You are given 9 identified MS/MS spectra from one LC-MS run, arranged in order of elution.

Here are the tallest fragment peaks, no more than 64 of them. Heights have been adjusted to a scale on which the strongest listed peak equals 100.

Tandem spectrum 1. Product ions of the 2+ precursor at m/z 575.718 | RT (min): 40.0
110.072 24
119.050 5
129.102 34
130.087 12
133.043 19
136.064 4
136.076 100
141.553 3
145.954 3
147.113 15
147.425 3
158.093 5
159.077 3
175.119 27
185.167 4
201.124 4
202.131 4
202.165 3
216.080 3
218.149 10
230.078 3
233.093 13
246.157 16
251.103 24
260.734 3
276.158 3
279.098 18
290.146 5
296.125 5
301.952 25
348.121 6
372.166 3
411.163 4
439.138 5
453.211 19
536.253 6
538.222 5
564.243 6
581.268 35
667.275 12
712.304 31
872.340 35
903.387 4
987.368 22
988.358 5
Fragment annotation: y1 +R at 175.119; y2 +D at 290.146; y3 +Y at 453.211; y4 +Q at 581.268; y5 +M at 712.304; y6 +C(+57.02) at 872.340; y7 +D at 987.368; b2 +YD at 279.098; y1-NH3 at 158.093; y4-NH3 at 564.243; a2 at 251.103; imm(C(cam)) at 133.043; imm(Y) at 136.076
Proposed sequence: YDC(+57.02)MQYDR (99%)
Molecular formula: C47H67N13O17S2; Neutral mass: 1149.421 Da

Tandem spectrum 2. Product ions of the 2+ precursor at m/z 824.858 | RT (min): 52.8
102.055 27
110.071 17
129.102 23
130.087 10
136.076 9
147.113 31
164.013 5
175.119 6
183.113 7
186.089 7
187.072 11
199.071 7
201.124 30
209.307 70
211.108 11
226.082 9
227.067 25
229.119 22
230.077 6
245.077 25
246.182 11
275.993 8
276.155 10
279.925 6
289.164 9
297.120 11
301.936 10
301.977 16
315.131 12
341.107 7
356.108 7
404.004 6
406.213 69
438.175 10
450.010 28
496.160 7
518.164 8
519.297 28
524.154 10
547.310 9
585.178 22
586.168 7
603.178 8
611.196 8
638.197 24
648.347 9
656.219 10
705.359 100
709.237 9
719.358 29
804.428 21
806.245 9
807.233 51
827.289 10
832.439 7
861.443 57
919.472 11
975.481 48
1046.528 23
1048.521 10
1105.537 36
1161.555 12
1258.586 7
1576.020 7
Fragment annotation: y1 +K at 147.113; y2 +V at 246.182; y3 +C(+57.02) at 406.213; y4 +I at 519.297; y5 +E at 648.347; y6 +G at 705.359; y7 +V at 804.428; y8 +G at 861.443; y9 +N at 975.481; y10 +A at 1046.528; y11 +D at 1161.555; b2 +ED at 245.077; y1-H2O at 129.102; y1-NH3 at 130.087; y12-NH3 at 1258.586; b2-H2O at 227.067; b3-H2O at 356.108; b5-H2O at 585.178; b5-NH3 at 586.168; b6-H2O at 656.219; b8-H2O at 827.289; a1 at 102.055; int(AN) at 186.089; int(DA) at 187.072; int(ND) at 230.077
Proposed sequence: EDENDANGVGEIC(+57.02)VK (99%)
Molecular formula: C65H105N19O29S; Neutral mass: 1647.701 Da
Another precursor seems to contribute: EVEGQGESIGDSAIEK [z=2] - b2 at 229.119; y2 at 276.155; y5 at 547.310; y7 at 719.358; y8 at 832.439; y9 at 919.472; y10 at 1048.521; y11 at 1105.537

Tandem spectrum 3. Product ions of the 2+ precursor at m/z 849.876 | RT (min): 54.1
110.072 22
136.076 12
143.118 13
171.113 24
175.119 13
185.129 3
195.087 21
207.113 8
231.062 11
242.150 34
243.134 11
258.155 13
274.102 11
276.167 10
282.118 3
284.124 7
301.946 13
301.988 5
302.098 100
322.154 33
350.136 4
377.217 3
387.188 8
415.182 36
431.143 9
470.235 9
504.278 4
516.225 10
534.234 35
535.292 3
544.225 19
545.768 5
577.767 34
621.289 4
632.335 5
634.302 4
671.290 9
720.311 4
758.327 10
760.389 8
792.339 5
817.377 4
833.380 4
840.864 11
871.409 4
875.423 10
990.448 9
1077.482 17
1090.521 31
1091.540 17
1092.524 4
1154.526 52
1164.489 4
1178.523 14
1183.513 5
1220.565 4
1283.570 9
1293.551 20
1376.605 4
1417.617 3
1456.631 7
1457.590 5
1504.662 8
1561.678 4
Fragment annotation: y1 +R at 175.119; y2 +M(+15.99) at 322.154; y4 +PD at 534.234; y5 +H at 671.290; y6 +S at 758.327; y7 +L at 871.409; y10 +PAD at 1154.526; y10++ at 577.767; y11 +E at 1283.570; b2 +DD at 231.062; b3 +A at 302.098; b4 +L at 415.182; b5 +E at 544.225; b13 at 1376.605; y2-CH4SO at 258.155; y4-CH4SO at 470.235; y4-H2O at 516.225; y10-CH4SO at 1090.521; y10-CH4SO++ at 545.768; a3 at 274.102; a4 at 387.188; precursor-CH4SO++ at 817.377; precursor-NH3++ at 840.864; int(AL) at 185.129; int(LE) at 243.134; int(PAD) at 284.124; imm(H) at 110.072
Proposed sequence: DDALEPADLSHPDM(+15.99)R with an M+1 precursor (90%)
Molecular formula: C69H108N20O28S; Neutral mass: 1697.737 Da (M+1 peak)

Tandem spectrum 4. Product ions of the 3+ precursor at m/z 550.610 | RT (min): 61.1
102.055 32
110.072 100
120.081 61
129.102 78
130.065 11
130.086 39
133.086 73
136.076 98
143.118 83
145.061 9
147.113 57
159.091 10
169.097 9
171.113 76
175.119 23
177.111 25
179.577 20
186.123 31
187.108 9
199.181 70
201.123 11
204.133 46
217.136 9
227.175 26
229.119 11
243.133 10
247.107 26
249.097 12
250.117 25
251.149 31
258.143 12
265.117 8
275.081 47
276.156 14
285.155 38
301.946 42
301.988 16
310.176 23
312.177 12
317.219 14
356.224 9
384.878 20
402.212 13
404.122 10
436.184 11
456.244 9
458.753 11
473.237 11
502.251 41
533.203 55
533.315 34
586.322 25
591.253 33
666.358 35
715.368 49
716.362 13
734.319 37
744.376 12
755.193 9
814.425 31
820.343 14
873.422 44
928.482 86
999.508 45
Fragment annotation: y1 +K at 147.113; y2 +G at 204.133; y3 +L at 317.219; y5 +YW at 666.358; y6++ +H at 402.212; y7++ +I at 458.753; b2 +SG at 145.061; b7 at 734.319; y1-H2O at 129.102; y1-NH3 at 130.086; y2-H2O at 186.123; y2-NH3 at 187.108; y12-H2O++ at 744.376; int(GSL) at 258.143; imm(H) at 110.072; imm(Y) at 136.076; imm(W) at 159.091
Proposed sequence: SGSLHHDIHYWLGK (99%)
Molecular formula: C76H108N22O20; Neutral mass: 1648.808 Da

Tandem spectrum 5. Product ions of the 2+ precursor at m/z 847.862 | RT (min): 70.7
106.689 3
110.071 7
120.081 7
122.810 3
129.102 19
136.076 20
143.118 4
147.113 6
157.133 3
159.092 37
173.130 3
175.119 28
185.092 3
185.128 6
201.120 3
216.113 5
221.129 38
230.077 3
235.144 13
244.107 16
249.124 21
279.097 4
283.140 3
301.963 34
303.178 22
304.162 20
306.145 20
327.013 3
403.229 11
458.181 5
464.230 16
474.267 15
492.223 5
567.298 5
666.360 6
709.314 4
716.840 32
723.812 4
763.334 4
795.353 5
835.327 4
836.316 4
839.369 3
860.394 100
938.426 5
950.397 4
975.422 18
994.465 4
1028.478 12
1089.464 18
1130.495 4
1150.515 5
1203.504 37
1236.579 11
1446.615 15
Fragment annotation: y1 +R at 175.119; y2 +E at 304.162; y3 +V at 403.229; y4 +A at 474.267; y6 +C(+57.02)E at 763.334; y7 +P at 860.394; y8 +D at 975.422; y9 +N at 1089.464; y10 +N at 1203.504; y12 +GW at 1446.615; y12++ at 723.812; b2 +TF at 249.124; b3 +G at 306.145; b4 +W at 492.223; b7 +NND at 835.327; a2 at 221.129; a4 at 464.230; int(GW-CO) at 216.113; int(ND) at 230.077; int(GW) at 244.107; imm(F) at 120.081; imm(W) at 159.092
Proposed sequence: TFGWNNDPC(+57.02)EAVER (99%)
Molecular formula: C72H103N21O25S; Neutral mass: 1693.709 Da

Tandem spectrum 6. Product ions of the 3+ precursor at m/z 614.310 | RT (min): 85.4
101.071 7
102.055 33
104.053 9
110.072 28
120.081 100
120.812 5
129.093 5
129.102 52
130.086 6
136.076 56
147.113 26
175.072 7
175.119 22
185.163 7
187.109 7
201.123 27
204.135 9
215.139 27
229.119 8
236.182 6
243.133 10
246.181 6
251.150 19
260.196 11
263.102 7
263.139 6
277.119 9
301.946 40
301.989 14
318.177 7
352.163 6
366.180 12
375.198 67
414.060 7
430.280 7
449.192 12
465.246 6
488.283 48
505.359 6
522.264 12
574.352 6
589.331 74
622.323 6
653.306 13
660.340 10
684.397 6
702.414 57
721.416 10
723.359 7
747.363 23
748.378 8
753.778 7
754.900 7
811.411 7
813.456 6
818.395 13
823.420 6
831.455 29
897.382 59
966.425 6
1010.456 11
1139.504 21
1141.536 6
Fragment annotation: y1 +K at 147.113; y2 +G at 204.135; y3 +N at 318.177; y4 +G at 375.198; y5 +L at 488.283; y6 +T at 589.331; y7 +L at 702.414; y8 +E at 831.455; b2 +IH at 251.150; b3 +D at 366.180; b4 +V at 465.246; b5 +G at 522.264; b6 +M at 653.306; b8 +ED at 897.382; b8++ at 449.192; b9 +L at 1010.456; b10 +E at 1139.504; y1-H2O at 129.102; y1-NH3 at 130.086; y2-NH3 at 187.109; y7-H2O at 684.397; y8-H2O at 813.456; int(DL-CO) at 201.123; int(LT) at 215.139; int(DL) at 229.119; int(LE) at 243.133; int(HDV) at 352.163; imm(E) at 102.055; imm(M) at 104.053; imm(H) at 110.072
Proposed sequence: IHDVGMEDLELTLGNGK (99%)
Molecular formula: C78H129N21O28S; Neutral mass: 1839.908 Da

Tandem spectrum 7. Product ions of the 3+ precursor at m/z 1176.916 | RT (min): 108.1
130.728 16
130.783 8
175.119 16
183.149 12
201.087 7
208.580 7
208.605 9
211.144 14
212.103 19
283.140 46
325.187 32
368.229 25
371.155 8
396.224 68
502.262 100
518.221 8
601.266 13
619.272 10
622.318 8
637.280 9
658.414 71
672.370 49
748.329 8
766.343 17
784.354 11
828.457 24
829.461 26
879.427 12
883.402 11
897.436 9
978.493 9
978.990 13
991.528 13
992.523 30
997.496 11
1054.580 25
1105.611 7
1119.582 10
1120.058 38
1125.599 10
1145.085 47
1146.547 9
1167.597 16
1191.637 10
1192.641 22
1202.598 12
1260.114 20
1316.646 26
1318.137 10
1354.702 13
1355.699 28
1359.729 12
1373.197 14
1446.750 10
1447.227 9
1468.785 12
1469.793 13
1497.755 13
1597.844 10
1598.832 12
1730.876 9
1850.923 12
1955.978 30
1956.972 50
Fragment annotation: y6 at 658.414; y10 at 1054.580; y11 +A at 1125.599; y13 +PH at 1359.729; y22++ at 1145.085; y23++ +D at 1202.598; y24++ +D at 1260.114; y25++ +L at 1316.646; y26++ +I at 1373.197; y27++ +F at 1446.750; b2 +AE at 201.087; b6 at 637.280; b7 +F at 784.354; b8 +I at 897.436; b4-H2O at 371.155; b5-H2O at 518.221; b6-H2O at 619.272; b7-H2O at 766.343; b8-H2O at 879.427; b9-H2O at 992.523
Proposed sequence: AETSFTFILDDPAGNSFIENPHAPSPDPSLTIK (90%)
Molecular formula: C159H238N38O53; Neutral mass: 3527.726 Da

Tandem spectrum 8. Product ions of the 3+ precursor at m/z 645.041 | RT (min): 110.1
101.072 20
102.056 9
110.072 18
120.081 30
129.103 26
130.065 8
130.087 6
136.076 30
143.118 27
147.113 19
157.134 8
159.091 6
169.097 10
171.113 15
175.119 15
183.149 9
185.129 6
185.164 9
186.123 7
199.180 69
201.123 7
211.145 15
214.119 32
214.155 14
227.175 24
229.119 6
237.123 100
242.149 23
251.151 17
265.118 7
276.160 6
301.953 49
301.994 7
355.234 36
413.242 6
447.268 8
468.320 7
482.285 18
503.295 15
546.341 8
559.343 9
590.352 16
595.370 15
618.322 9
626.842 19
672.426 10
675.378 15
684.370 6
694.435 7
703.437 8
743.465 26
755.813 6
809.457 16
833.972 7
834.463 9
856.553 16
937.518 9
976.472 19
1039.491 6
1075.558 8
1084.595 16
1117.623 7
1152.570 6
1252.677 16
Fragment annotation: y1 +R at 175.119; y4 +GHI at 482.285; y5 +L at 595.370; y6 +V at 694.435; y7 +D at 809.457; y8 +Q at 937.518; y9 +F at 1084.595; y11 +PA at 1252.677; y11++ at 626.842; b2 +LL at 227.175; b3 +Q at 355.234; b4 +L at 468.320; y11-NH3++ at 618.322; a2 at 199.180; imm(Q) at 101.072; imm(H) at 110.072; imm(F) at 120.081
Proposed sequence: LLQLVNPAFQDVLGHIR (99%)
Molecular formula: C89H145N25O23; Neutral mass: 1932.101 Da

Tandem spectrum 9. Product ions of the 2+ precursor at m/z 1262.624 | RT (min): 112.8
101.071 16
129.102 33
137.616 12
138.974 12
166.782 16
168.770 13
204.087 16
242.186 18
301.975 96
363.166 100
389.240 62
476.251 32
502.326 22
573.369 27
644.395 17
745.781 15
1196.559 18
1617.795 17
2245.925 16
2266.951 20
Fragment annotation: y3 +KLE at 389.240; y4 +I at 502.326; y5 +A at 573.369; y6 +A at 644.395; b3 +YAQ at 363.166; b4 +L at 476.251; int(IK) at 242.186; imm(Q) at 101.071
Proposed sequence: YAQLWTQQNSSVDMLDAAIKLE (90%)
Molecular formula: C111H174N28O37S; Neutral mass: 2523.233 Da

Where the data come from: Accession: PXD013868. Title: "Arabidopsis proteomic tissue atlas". The sample was prepared from Arabidopsis thaliana. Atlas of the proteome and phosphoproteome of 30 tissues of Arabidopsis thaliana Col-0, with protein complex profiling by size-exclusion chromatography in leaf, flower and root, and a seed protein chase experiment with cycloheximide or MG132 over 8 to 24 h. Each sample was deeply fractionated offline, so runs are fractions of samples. The sample: strain: Columbia-0; genotype: wild type. The protein sample was treated with trypsin for digestion. Spectra from Q Exactive HF, fragmentation method HCD.